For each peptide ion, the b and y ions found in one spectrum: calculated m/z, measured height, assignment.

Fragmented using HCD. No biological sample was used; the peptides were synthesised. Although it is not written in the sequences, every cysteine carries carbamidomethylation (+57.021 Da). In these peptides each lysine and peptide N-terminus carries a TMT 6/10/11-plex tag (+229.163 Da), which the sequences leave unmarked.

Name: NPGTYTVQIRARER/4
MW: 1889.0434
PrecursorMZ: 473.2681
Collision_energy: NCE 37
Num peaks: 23
175.119 27 y1+
304.162 2 y2+
310.186 1 y7+++
343.209 7 y8+++
344.213 100 b1+
376.891 7 y9+++
400.746 1 y6++
431.246 12 y10+++
441.266 3 b2+
460.263 2 y3+
464.775 16 y7++
464.928 3 y11+++
498.287 37 b3+
514.310 20 y8++
516.286 3 y13+++
531.300 1 y4+
564.833 49 y9++
572.651 1 b13+++
599.335 23 b4+
646.365 25 y10++
696.889 11 y11++
725.400 4 y12++
762.398 3 b5+

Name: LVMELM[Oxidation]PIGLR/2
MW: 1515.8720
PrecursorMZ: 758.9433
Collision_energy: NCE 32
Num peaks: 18
175.119 47 y1+
288.203 3 y2+
343.254 100 b1+
345.224 9 y3+
408.244 7 y7++
442.323 69 b2+
458.309 1 y4+
555.361 28 y5+
573.363 28 b3+
702.397 62 y6+
815.490 61 b5+
944.523 10 y8+
962.525 43 b6+
1075.564 25 y9+
1172.662 7 b8+
1174.632 30 y10+
1229.683 3 b9+
1342.768 7 b10+

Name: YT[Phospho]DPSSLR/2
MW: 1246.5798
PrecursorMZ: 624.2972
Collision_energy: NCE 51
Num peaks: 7
175.119 79 y1+
288.203 9 y2+
375.235 6 y3+
393.234 21 b1+
462.267 4 y4+
559.320 100 y5+
689.274 3 b3+

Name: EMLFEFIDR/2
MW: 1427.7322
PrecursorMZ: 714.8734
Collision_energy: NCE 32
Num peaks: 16
175.119 100 y1+
290.146 6 y2+
359.213 30 b1+
403.230 2 y3+
490.253 22 b2+
550.298 31 y4+
603.337 29 b3+
679.341 5 y5+
750.406 24 b4+
826.409 14 y6+
879.448 63 b5+
939.493 14 y7+
1026.517 36 b6+
1070.534 26 y8+
1139.601 11 b7+
1254.628 50 b8+

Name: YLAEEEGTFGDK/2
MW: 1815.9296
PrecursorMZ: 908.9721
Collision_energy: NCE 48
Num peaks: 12
376.276 43 y1+
393.234 100 b1+
491.303 3 y2+
506.318 37 b2+
548.324 7 y3+
577.355 20 b3+
695.393 3 y4+
706.397 12 b4+
835.440 6 b5+
853.462 2 y6+
964.482 3 b6+
1021.504 2 b7+

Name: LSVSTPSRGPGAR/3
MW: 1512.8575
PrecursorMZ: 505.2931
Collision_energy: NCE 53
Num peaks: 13
175.119 67 y1+
200.619 2 y4++
229.130 7 y5++
246.156 4 y2+
303.178 6 y3+
343.254 56 b1+
399.222 4 y8++
400.230 18 y4+
430.286 100 b2+
457.252 28 y5+
529.355 23 b3+
616.387 15 b4+
717.434 3 b5+

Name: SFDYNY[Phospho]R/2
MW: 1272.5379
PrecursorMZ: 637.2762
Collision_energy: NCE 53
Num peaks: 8
175.119 100 y1+
317.202 58 b1+
418.149 13 y2+
464.271 16 b2+
532.192 3 y3+
579.298 73 b3+
695.255 9 y4+
742.361 2 b4+

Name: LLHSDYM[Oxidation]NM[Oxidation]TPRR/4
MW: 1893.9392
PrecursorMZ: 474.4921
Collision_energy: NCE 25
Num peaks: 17
175.119 14 y1+
297.202 95 b3++
340.718 29 b4++
343.254 14 b1+
395.703 5 y6++
398.232 38 b5++
428.273 5 y3+
456.338 100 b2+
469.221 10 y7++
479.763 5 b6++
480.543 10 y11+++
550.752 33 y8++
553.281 10 b7++
593.397 14 b3+
608.266 29 y9++
610.303 5 b8++
651.782 86 y10++

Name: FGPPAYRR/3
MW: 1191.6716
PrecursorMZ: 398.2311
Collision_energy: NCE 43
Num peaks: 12
175.119 47 y1+
331.220 1 y2+
331.690 8 y5++
377.239 39 b1+
380.217 5 y6++
408.727 8 y7++
434.260 100 b2+
494.283 1 y3+
531.313 1 b3+
565.320 2 y4+
662.373 5 y5+
699.403 2 b5+

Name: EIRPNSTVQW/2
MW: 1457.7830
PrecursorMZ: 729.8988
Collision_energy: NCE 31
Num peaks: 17
205.097 8 y1+
333.156 10 y2+
359.213 12 b1+
420.250 4 b5++
463.766 3 b6++
472.297 3 b2+
514.290 16 b7++
533.272 2 y4+
563.825 30 b8++
627.854 100 b9++
831.400 3 y7+
926.526 3 b6+
987.501 4 y8+
1027.573 11 b7+
1100.585 20 y9+
1126.642 34 b8+
1254.700 13 b9+